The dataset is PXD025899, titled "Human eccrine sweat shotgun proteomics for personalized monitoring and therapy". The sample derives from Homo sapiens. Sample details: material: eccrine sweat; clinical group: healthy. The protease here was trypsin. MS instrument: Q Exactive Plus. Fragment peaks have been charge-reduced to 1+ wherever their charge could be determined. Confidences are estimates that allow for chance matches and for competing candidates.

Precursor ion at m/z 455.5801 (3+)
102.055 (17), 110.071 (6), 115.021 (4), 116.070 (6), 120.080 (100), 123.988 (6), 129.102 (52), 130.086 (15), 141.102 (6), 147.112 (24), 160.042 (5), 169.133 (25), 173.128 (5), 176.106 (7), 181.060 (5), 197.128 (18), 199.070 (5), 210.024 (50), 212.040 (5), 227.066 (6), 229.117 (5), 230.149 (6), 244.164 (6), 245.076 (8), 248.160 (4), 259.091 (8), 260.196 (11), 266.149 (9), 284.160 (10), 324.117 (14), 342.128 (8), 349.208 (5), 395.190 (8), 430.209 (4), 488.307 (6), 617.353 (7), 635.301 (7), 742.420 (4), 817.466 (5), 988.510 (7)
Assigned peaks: Imm-F at 120.080 | y1-H2O+ at 129.102 | y1+ at 147.112 | Imm-E at 102.055 | y1-NH3+ at 130.086 | y2+ at 260.196 | b5+ at 635.301 | y8+ at 988.510 | y5+ at 617.353 | y4+ at 488.307 | b7-H2O++ at 430.209
Best candidate: FTKEELEEVIK (99%)
Calculated mass: 1363.7235 Da; Error: -3.7 ppm; Explained intensity: 49%; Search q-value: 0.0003; Stretches of unproven order: F1-K3, E8-V9